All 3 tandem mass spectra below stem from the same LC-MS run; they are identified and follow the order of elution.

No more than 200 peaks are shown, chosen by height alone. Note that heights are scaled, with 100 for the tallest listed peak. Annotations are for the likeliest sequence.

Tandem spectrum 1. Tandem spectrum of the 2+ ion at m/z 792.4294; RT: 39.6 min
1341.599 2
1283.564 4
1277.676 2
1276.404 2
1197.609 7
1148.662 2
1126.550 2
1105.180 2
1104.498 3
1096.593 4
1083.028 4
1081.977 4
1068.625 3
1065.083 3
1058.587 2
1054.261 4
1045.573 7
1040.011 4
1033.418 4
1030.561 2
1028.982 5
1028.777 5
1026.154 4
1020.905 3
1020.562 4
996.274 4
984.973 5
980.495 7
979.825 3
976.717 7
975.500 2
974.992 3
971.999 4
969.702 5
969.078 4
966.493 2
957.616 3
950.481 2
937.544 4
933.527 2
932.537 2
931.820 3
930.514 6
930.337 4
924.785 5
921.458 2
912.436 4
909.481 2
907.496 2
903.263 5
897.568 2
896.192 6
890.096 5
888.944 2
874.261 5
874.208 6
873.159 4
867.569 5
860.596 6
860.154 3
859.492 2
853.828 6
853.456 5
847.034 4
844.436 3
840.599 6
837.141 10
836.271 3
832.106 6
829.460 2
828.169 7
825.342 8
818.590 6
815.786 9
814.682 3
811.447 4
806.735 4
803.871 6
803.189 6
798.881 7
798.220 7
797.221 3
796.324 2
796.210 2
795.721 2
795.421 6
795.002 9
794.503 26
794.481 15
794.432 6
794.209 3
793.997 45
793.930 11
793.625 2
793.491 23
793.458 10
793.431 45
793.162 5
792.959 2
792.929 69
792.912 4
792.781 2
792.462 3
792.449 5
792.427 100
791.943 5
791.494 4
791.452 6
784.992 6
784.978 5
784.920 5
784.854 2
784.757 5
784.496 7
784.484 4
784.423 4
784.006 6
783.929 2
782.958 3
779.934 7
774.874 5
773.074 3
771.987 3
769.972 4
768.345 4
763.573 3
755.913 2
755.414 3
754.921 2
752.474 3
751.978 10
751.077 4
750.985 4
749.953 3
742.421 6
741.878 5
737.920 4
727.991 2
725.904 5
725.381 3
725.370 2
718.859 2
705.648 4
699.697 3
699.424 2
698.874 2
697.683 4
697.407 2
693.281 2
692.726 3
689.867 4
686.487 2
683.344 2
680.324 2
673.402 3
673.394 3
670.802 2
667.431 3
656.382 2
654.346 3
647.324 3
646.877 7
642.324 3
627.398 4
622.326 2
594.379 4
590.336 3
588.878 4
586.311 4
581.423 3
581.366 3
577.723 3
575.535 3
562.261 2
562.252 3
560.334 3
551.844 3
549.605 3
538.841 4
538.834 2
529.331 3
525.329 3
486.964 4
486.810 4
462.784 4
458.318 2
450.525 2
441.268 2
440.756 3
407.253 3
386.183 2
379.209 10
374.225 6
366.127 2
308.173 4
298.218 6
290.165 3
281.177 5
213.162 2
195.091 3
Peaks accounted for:
m/z 792.43: precursor^2
m/z 379.21: b(4)
m/z 930.51: y(8)
m/z 689.87: b(12)-NH3^2
m/z 308.17: b(3)
m/z 673.39: y(6)
m/z 654.35: b(6)
m/z 195.09: b(2)
m/z 290.17: b(3)-H2O
m/z 1058.59: y(9)
m/z 1126.55: b(10)
m/z 656.38: y(6)-NH3
m/z 859.49: y(7)
m/z 725.37: b(7)
m/z 754.92: b(13)^2
ID: HGLAFQAWSQRLLG (confidence 0.90)
Modifications: none
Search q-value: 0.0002
From protein: Hydroxyproline dehydrogenase (Prodh2, Q8VCZ9)
Precursor neutral mass: 1582.844 Da
Stretches of unproven order: H1-G2, S9-Q10, R11-L13

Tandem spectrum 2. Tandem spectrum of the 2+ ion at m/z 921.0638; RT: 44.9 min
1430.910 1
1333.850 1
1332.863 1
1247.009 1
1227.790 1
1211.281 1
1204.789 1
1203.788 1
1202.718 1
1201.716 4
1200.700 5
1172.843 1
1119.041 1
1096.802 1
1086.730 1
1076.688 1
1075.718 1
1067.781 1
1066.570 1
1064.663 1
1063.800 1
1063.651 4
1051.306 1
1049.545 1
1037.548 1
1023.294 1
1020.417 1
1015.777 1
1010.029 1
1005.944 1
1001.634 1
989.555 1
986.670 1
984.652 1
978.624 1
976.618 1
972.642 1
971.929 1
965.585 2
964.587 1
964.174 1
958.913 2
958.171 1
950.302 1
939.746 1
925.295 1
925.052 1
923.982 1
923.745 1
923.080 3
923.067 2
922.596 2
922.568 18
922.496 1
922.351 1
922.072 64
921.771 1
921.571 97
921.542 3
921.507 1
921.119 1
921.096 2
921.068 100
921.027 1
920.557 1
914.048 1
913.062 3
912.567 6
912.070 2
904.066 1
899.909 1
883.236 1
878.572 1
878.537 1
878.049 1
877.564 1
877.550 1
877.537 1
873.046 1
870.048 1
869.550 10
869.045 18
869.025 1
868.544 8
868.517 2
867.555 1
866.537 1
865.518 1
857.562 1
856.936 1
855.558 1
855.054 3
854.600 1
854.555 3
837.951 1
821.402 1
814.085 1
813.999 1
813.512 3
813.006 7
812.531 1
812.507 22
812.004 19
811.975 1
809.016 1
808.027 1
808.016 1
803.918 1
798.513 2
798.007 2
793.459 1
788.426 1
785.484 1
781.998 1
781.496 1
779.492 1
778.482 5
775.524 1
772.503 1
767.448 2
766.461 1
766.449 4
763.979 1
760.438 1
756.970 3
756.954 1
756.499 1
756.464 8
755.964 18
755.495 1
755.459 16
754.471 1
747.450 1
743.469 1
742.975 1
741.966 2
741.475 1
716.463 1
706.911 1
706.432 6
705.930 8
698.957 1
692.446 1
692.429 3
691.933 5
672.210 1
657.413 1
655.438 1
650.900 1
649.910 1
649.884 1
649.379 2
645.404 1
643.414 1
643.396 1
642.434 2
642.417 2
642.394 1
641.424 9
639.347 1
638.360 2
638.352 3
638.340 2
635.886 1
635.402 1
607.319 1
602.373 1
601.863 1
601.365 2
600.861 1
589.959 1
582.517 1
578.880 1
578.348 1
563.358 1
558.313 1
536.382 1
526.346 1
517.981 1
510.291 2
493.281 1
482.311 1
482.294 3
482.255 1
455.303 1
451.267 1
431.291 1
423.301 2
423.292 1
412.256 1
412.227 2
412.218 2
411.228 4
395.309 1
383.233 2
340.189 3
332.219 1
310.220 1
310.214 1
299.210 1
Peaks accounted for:
m/z 921.07: precursor^2
m/z 812.51: b(15)^2 13C
m/z 812.00: b(15)^2
m/z 755.96: b(14)^2 13C
m/z 755.46: b(14)^2
m/z 641.42: y(6)
m/z 705.93: b(13)^2
m/z 868.54: b(16)^2
m/z 756.46: b(14)^2 13C2
m/z 813.01: b(15)^2 13C2
m/z 912.57: precursor-NH3^2
m/z 706.43: b(13)^2 13C
m/z 1200.70: b(11)
m/z 778.48: y(7)
m/z 411.23: b(4)
m/z 766.45: b(7)
m/z 1063.65: b(10)
m/z 813.51: b(15)^2 13C3
m/z 913.06: precursor-NH3^2 13C
m/z 638.35: b(6)
m/z 482.29: a(5)
m/z 756.97: b(14)^2 13C3
m/z 340.19: b(3)
m/z 510.29: b(5)
m/z 767.45: b(7) 13C
m/z 383.23: a(4)
m/z 912.07: precursor-H2O^2
m/z 649.38: b(12)^2
m/z 601.37: b(11)^2 13C
m/z 536.38: internal PLVLL
m/z 431.29: y(4)
m/z 600.86: b(11)^2
m/z 865.52: b(8)
m/z 976.62: y(9)
m/z 310.21: internal PLV
m/z 808.03: y(15)^2
m/z 649.88: b(12)^2 13C
m/z 964.59: b(9)
m/z 1064.66: b(10) 13C
m/z 332.22: y(3)
m/z 1204.79: y(11) 13C
m/z 877.55: y(8)
m/z 1203.79: y(11)
m/z 779.49: y(7) 13C
m/z 601.86: b(11)^2 13C2
m/z 1430.91: y(13)
m/z 412.26: internal LAVQ
m/z 657.41: y(12)-H2O^2
ID: PELAVQKVVVHPLVLLS (confidence 0.99)
Modifications: none
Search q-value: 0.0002
From protein: 26S proteasome non-ATPase regulatory subunit 7 (Psmd7, P26516)
Precursor neutral mass: 1840.113 Da
Stretches of unproven order: P1-E2

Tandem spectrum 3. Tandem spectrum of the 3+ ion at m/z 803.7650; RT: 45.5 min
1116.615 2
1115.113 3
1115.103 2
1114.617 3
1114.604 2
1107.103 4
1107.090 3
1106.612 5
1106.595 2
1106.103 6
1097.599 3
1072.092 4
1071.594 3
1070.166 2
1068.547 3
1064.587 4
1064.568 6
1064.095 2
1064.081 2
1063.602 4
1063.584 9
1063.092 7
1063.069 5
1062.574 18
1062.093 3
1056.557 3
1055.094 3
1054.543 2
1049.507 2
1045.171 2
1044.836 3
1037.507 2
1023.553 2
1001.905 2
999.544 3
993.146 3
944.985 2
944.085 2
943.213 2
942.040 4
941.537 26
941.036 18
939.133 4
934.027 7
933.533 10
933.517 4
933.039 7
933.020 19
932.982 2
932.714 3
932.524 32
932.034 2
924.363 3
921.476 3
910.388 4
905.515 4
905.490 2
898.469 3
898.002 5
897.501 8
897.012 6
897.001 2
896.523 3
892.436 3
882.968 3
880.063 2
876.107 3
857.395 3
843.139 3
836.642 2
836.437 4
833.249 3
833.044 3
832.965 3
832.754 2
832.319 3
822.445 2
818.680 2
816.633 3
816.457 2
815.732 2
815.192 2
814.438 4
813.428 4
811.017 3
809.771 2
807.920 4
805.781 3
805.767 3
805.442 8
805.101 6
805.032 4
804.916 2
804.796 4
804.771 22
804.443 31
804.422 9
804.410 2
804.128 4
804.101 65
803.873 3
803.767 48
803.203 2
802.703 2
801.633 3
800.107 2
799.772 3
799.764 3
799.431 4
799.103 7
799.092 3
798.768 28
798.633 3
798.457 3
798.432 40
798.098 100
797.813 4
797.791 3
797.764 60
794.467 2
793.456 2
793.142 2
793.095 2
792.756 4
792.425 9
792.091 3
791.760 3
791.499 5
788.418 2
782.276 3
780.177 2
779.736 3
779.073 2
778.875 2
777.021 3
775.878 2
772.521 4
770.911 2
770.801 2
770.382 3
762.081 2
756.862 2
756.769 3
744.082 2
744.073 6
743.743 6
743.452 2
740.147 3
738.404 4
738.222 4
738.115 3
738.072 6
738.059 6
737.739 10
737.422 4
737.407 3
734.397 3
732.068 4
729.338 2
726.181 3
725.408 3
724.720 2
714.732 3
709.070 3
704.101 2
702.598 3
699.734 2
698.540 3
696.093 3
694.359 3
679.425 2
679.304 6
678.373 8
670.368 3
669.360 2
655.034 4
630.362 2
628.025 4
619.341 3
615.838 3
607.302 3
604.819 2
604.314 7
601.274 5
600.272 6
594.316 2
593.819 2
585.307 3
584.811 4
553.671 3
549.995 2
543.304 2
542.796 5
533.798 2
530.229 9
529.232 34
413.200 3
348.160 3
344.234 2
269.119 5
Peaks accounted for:
m/z 798.10: precursor-NH3^3
m/z 804.10: precursor^3 13C
m/z 797.76: precursor-H2O^3
m/z 803.77: precursor^3
m/z 798.43: precursor-NH3^3 13C
m/z 529.23: y(4)
m/z 932.52: b(19)-NH3^2
m/z 798.77: precursor-NH3^3 13C2
m/z 941.54: b(19)^2 13C
m/z 933.02: b(19)-NH3^2 13C
m/z 941.04: b(19)^2
m/z 1062.57: b(21)-NH3^2
m/z 678.37: b(13)^2
m/z 604.31: y(12)-NH3^2
m/z 799.10: precursor-NH3^3 13C3
m/z 934.03: b(19)-NH3^2 13C3
m/z 1106.10: b(22)-NH3^2
m/z 679.30: b(7)-NH3
m/z 897.01: b(18)-NH3^2
m/z 600.27: y(5)
m/z 1063.07: b(21)-NH3^2 13C
m/z 1106.61: b(22)-NH3^2 13C
m/z 542.80: b(10)^2
m/z 269.12: y(2)
m/z 584.81: b(11)-NH3^2
m/z 933.52: b(19)-NH3^2 13C2
m/z 942.04: b(19)^2 13C2
m/z 905.52: b(18)^2
m/z 1115.11: b(22)^2 13C
m/z 999.54: y(19)^2
m/z 770.38: y(7)
m/z 348.16: internal PYS
m/z 1062.09: b(21)-H2O^2
m/z 585.31: b(11)-NH3^2 13C
m/z 898.47: y(8)
m/z 896.52: b(18)-H2O^2
m/z 1114.62: b(22)^2
m/z 669.36: b(13)-H2O^2
m/z 932.03: b(19)-H2O^2
m/z 533.80: b(10)-H2O^2
m/z 1054.54: y(10)
m/z 604.82: y(12)-NH3^2 13C
ID: QPDAGNIFKITGLGVKGIAPYSY (confidence 0.90)
Modifications: none
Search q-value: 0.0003
From protein: Regucalcin (Rgn, Q64374)
Precursor neutral mass: 2408.273 Da
Stretches of unproven order: Q1-A4, G5-I10, T11-L13, G14-V15, G17-I18, P20-Y21

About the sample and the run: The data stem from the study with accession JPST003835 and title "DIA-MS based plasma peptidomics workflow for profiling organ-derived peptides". The sample was obtained from Mus musculus. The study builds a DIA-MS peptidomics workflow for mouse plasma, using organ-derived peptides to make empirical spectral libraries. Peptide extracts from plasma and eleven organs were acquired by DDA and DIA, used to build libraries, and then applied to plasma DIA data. Sample conditions: material: liver; extract: endogenous peptide extract. Enzyme: none (no digestion step). The mass spectrometer was timsTOF HT.